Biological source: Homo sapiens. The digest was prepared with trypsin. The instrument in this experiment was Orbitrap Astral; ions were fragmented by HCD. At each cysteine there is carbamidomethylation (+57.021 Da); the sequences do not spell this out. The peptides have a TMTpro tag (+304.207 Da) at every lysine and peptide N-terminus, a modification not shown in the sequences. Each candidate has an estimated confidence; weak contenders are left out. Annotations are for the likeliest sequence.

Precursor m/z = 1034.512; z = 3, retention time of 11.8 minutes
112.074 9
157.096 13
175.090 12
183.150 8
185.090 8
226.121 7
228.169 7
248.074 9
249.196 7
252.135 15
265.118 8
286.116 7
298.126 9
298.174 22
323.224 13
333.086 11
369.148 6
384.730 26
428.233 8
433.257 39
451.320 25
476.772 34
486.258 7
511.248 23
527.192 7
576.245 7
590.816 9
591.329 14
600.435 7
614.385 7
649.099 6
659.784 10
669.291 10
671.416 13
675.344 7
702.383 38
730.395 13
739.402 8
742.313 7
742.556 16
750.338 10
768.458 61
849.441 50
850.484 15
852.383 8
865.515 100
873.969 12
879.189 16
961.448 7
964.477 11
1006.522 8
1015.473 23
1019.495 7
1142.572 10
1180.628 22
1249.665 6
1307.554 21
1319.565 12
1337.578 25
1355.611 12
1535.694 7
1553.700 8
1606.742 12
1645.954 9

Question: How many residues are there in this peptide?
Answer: Residue count: 23.

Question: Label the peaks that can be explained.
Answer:
  451.32 y1 +K
  614.39 y2 +Y
  671.42 y3 +G
  768.46 y4 +P
  384.73 y4^2
  865.52 y5 +P
  433.26 y5^2
  476.77 y6^2 +S
  1180.63 y8 +PM
  590.82 y8^2
  739.40 y11^2 +PLS
  873.97 y14^2 +PTA
  702.38 b3 +YAY
  849.44 b4 +F
  964.48 b5 +N[Deamidated]
  1355.61 b9
  1553.70 b11 +PT
  1249.67 y9-H2O
  730.40 y11-H2O^2
  1337.58 b9-H2O
  1535.69 b11-H2O
  1606.74 b12-H2O
  157.10 int SP-CO
  185.09 int SP
  252.14 int PPG
  298.17 int PLS
  333.09 int N[Deamidated]GC

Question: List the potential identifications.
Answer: YAYFN[Deamidated]GCSSPTAPLSPMSPPGYK, 0.99

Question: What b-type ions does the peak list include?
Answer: b3, b4, b5, b9 and b11.